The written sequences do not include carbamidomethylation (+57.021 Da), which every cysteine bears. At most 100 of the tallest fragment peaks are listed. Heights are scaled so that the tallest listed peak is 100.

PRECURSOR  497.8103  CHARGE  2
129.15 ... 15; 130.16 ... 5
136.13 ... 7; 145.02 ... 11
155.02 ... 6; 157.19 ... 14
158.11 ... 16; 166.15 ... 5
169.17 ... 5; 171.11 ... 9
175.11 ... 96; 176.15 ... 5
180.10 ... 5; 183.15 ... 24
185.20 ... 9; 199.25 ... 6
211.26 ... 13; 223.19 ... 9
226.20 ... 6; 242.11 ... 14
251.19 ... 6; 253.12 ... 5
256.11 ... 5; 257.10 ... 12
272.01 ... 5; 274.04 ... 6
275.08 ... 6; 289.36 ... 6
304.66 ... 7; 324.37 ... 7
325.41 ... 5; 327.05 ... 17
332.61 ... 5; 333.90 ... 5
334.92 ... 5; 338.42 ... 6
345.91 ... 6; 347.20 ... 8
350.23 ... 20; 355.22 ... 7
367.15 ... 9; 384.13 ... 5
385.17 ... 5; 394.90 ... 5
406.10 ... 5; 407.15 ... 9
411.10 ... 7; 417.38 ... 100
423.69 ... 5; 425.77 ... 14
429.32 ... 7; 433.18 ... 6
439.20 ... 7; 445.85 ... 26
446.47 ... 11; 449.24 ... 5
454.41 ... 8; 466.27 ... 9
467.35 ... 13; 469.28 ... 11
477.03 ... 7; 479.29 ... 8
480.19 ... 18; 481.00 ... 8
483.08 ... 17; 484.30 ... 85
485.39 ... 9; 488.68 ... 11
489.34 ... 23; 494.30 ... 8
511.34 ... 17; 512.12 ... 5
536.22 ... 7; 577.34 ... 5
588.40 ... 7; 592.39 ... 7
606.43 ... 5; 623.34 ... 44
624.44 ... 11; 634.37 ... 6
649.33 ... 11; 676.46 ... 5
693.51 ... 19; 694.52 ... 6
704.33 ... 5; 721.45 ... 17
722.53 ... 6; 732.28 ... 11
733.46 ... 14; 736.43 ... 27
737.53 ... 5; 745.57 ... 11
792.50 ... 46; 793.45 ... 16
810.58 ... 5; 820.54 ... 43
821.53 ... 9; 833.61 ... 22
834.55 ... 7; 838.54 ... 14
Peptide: QILKHLSR [80%]; else other [20%]
Neutral mass: 993.606 Da
Interpreted peaks: 175.11 -> y1 | 792.50 -> a7 | 623.34 -> y5-NH3 | 820.54 -> b7 | 736.43 -> y6-NH3 | 158.11 -> y1-NH3 | 242.11 -> b2 | 157.19 -> y1-H2O | 733.46 -> b6 | 624.44 -> y5-NH3 M+1 | 488.68 -> precursor-H2O 2+ | 466.27 -> b4-NH3 | 821.53 -> b7 M+1 | 494.30 -> y4-H2O | 355.22 -> b3 | 592.39 -> a5 | 737.53 -> y6-NH3 M+1

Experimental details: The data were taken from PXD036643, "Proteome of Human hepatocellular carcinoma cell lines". The sample derives from Homo sapiens. Conditions of this sample: run type: fraction series; strain: HCCLM3; material: cultured cells; health: hepatocellular carcinoma; medium: DMEM with 10% fetal bovine serum; extract: whole-cell lysate tryptic peptides, high-pH reversed-phase fractionated; fraction: 5. The digestion used trypsin. Fragmentation: HCD; instrument: Q Exactive HF. MS2 resolution: low (0.5 m/z tolerance).